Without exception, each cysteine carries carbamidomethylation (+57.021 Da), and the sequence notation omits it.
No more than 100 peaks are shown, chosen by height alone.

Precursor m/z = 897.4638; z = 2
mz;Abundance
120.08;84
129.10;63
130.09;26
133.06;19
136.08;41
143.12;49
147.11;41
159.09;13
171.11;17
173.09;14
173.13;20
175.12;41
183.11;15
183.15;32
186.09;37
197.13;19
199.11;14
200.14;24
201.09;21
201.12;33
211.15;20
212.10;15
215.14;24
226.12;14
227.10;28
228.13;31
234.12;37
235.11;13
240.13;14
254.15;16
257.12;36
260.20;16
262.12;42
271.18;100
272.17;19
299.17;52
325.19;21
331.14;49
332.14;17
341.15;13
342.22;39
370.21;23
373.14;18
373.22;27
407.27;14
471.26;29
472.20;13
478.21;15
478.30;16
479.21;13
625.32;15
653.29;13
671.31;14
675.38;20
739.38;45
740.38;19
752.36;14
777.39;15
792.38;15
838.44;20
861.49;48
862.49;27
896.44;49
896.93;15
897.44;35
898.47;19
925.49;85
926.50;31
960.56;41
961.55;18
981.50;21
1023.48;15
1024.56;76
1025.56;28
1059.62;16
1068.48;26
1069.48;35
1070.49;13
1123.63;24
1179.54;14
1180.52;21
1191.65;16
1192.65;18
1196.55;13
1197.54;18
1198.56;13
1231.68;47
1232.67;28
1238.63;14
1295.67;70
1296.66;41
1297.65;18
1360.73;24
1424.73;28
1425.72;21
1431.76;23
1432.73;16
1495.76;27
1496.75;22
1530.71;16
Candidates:
1) AGGIAEGDVVSVNM(ox)AFLK | 0.99
Modifications: oxidation on M14; Calculated mass: 1792.9029 Da; Explained intensity: 47%; Backbone bonds with an ion: 14 of 17
What each peak is: y1 at 147.11 | y2 at 260.20 | y3 at 407.27 | y4 at 478.30 | y6 at 739.38 | y7 at 838.44 | y8 at 925.49 | y9 at 1024.56 | y10 at 1123.63 | y11 at 1238.63 | y12 at 1295.67 | y13 at 1424.73 | y14 at 1495.76 | b3 at 186.09 | b4 at 299.17 | b5 at 370.21 | b8 at 671.31 | y1-H2O at 129.10 | y1-NH3 at 130.09 | y6-CH4SO at 675.38 | y8-CH4SO at 861.49 | y9-CH4SO at 960.56 | y12-CH4SO at 1231.68 | y14-CH4SO at 1431.76 | b8-H2O at 653.29 | b9-H2O at 752.36 | a4 at 271.18 | a5 at 342.22 | internal-GGI at 228.13 | internal-AEGD at 373.14 | imm F at 120.08 | y8-CH4SO+i at 862.49 | y8+i at 926.50 | y9+i at 1025.56 | y12-CH4SO+i at 1232.67

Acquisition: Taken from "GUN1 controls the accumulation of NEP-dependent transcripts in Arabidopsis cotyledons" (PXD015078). Sample: Arabidopsis thaliana. Sample conditions: strain: Col-0; genotype: wild type; material: seedlings (cotyledons); treatment: none (no lincomycin); time: 6 days after sowing; extract: soluble protein fraction. Cleavage enzyme: trypsin. The experiment used Q Exactive as its mass spectrometer.